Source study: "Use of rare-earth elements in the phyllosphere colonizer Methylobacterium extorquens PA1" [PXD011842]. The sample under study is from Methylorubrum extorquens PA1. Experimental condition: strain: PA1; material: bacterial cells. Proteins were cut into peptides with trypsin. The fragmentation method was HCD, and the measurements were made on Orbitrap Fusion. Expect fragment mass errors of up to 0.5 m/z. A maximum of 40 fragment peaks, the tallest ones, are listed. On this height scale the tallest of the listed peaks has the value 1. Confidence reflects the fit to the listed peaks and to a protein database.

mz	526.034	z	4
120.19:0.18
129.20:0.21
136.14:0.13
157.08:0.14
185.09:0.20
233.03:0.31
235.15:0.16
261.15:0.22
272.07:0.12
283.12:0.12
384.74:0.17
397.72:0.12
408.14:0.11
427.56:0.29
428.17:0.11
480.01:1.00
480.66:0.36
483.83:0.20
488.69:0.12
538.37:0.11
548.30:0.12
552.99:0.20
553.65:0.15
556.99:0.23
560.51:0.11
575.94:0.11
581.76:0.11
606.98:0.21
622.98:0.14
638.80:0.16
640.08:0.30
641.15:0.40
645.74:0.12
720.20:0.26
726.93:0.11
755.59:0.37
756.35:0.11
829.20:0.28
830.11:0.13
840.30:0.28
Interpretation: LAPYFASAPSKAEAFKQFK - firm, 99%
Chemical formula: C101H149N23O26 | Theoretical neutral mass: 2100.1044 Da | Explained intensity: 33% | Residues the ladder does not order: L1-A2, P3-Y4, S7-A8, P9-E13, A14-K16, Q17-K19
What each peak is:
120.19:0.18 imm F
129.20:0.21 ?
136.14:0.13 imm Y
157.08:0.14 a2
185.09:0.20 b2
233.03:0.31 ?
235.15:0.16 ?
261.15:0.22 ?
272.07:0.12 ?
283.12:0.12 ?
384.74:0.17 y6++
397.72:0.12 ?
408.14:0.11 ?
427.56:0.29 ?
428.17:0.11 ?
480.01:1.00 ?
480.66:0.36 y13+++
483.83:0.20 ?
488.69:0.12 ?
538.37:0.11 ?
548.30:0.12 ?
552.99:0.20 ?
553.65:0.15 ?
556.99:0.23 ?
560.51:0.11 ?
575.94:0.11 ?
581.76:0.11 ?
606.98:0.21 ?
622.98:0.14 ?
638.80:0.16 ?
640.08:0.30 ?
641.15:0.40 y11++
645.74:0.12 ?
720.20:0.26 y13++
726.93:0.11 ?
755.59:0.37 y14++
756.35:0.11 ?
829.20:0.28 y15++
830.11:0.13 ?
840.30:0.28 b16++